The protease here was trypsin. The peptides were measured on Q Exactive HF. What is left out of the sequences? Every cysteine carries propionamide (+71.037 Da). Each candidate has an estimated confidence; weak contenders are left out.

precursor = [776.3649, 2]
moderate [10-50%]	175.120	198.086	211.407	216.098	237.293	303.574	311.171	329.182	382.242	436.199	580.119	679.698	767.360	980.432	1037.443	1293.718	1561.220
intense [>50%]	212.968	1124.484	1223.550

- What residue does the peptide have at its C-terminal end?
  Arginine, symbol R.

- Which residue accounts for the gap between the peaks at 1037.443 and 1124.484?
  The gap is 87.041, which matches serine (S), residue mass 87.032.

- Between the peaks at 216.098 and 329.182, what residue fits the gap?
  Here the gap is 113.084, a match for leucine or isoleucine (L/I) with its residue mass of 113.084.

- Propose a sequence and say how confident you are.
  QSIVSGCQEICSR
Posterior probability: 99%
Lower-ranked matches: none close

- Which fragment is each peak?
  y1 at 175.12, b2-H2O at 198.09, b2 at 216.10, b3-H2O at 311.17, b3 at 329.18, y3 at 436.20, prec-H2O++ at 767.36, y7 at 980.43, y8 at 1037.44, y9 at 1124.48, y10 at 1223.55